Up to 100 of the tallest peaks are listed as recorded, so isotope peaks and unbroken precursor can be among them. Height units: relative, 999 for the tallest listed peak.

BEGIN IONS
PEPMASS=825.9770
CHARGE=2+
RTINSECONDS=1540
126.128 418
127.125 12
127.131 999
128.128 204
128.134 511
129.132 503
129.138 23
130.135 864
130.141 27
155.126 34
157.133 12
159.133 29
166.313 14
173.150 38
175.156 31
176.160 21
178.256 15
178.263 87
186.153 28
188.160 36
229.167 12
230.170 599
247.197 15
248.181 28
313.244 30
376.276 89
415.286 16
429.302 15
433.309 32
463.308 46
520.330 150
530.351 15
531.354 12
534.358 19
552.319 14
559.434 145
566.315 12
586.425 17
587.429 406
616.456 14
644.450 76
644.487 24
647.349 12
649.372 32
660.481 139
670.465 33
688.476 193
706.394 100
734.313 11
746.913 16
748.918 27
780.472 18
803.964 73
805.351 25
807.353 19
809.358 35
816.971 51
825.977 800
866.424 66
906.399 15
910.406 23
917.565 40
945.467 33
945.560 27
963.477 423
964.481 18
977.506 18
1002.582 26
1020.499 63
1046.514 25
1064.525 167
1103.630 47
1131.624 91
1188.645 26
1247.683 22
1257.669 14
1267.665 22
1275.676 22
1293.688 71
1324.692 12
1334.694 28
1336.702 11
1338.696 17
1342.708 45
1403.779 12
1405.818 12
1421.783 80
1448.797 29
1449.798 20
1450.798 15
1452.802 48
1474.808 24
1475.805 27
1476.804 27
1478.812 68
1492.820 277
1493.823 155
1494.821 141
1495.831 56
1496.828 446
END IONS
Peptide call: (tmt)-K(tmt)TPC(cam)GEGSK(tmt) (99%)
Mods: a TMT 6/10/11-plex tag on the N-terminus, a TMT 6/10/11-plex tag on K1, carbamidomethylation on C4 and a TMT 6/10/11-plex tag on K9; Precursor error: +0.9 ppm; Intensity explained: 73%; Precursor neutral mass: 1649.939 Da
Fragment ions: y1 (376.276), y2 (463.308), y3 (520.330), y4 (649.372), y5 (706.394), y6 (866.424), y7 (963.477), y8 (1064.525), b1 (587.429), b2 (688.476), b4 (945.560), b5 (1002.582), b6 (1131.624), b6++ (566.315), b7 (1188.645), b8 (1275.676), y7-H2O (945.467), y8-H2O (1046.514), b2-H2O (670.465), b8-H2O (1257.669), a1 (559.434), a2 (660.481), a4 (917.565), a6 (1103.630), a8 (1247.683), p-H2O++ (816.971), p++ (825.977), whole tag (230.170), tag reporter (126.128), tag reporter (127.125), tag reporter (127.131), tag reporter (128.128), tag reporter (128.134), tag reporter (129.132), tag reporter (129.138), tag reporter (130.135), tag reporter (130.141), y7 isotope (964.481)

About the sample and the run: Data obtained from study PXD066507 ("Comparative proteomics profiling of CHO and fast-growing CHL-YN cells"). Taxonomy: Cricetulus griseus. RIPA lysis, DTT/iodoacetamide, SP3 cleanup, on-bead trypsin digestion, TMT10plex labelling, pooling, basic reversed-phase fractionation into 24 fractions; nanoLC C18 90 min gradient, Orbitrap Fusion Lumos, data-dependent top-15 HCD MS2. Conditions of this sample: tmt channels: CHO-K1-IgG cells, CHL-YN-IgG cells, lung tissue (triplicates); fraction: 12. Peptides were generated by digestion with trypsin. The measurements used Orbitrap Fusion Lumos as the mass spectrometer and HCD for fragmentation.